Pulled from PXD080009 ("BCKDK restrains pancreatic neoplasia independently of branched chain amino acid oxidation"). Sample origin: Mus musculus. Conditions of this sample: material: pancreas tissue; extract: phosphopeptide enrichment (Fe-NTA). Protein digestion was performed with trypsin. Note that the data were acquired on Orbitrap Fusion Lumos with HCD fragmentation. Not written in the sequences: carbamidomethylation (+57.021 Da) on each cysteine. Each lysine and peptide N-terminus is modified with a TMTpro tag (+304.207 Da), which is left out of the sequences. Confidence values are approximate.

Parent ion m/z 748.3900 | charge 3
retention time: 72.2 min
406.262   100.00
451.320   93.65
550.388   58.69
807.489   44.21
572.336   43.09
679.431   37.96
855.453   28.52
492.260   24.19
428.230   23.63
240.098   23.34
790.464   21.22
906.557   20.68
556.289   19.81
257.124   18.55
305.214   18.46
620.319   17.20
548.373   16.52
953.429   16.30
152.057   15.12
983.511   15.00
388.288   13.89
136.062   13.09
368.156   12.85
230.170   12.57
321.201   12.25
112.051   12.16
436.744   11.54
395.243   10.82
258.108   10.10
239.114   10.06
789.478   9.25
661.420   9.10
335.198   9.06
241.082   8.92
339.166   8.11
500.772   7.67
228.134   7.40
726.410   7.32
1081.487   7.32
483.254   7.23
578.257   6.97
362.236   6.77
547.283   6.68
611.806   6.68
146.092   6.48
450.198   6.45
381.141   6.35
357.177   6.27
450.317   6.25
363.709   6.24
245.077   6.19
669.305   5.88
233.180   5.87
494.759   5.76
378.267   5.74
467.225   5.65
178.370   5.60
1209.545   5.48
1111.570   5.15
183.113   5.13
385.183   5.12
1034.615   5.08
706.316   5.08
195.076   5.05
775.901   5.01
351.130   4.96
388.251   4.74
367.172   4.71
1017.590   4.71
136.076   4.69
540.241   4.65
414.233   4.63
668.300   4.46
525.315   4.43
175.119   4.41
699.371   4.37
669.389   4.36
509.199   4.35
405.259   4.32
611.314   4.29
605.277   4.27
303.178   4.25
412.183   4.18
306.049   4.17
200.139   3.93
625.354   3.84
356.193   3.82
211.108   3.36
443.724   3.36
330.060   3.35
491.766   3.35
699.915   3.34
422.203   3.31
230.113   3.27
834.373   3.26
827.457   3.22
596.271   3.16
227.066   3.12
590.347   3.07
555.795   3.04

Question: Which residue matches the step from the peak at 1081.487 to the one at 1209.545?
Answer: The gap equals 128.058 and corresponds to glutamine (Q), which has a residue mass of 128.059.

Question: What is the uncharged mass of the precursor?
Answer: 2242.148 Da, obtained as 3 × (m/z − 1.00728).

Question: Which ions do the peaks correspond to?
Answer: 200.139 internal QV-CO, 228.134 internal QV, 230.113 internal EQ-CO, 240.098 internal EQ-H2O, 257.124 internal QQ, 258.108 internal EQ, 305.214 tag ion, 339.166 internal VQE-H2O, 356.193 internal QQV, 357.177 internal VQE, 378.267 a1, 385.183 internal QQQ, 395.243 y4-H2O++, 406.262 b1, 412.183 internal PGEQ, 451.320 y1, 540.241 internal PGEQQ, 550.388 y2, 572.336 b3-H3PO4, 661.420 y3-H2O, 668.300 internal PGEQQQ, 669.389 b4-H3PO4, 679.431 y3, 726.410 b5-H3PO4, 789.478 y4-H2O, 790.464 y4-NH3, 807.489 y4, 855.453 b6-H3PO4, 906.557 y5, 953.429 b6, 983.511 b7-H3PO4, 1017.590 y6-NH3, 1034.615 y6, 1081.487 b7, 1111.570 b8-H3PO4, 1209.545 b8

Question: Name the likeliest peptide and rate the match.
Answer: TPS[Phospho]PGEQQQVQEVK
Confidence in the match: 98%

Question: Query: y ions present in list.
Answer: y1, y2, y3, y4, y5 and y6.

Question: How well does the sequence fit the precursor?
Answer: The m/z should be 748.3903 in theory, so the error is -0.4 ppm.

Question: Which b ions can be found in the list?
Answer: b1, b6, b7 and b8.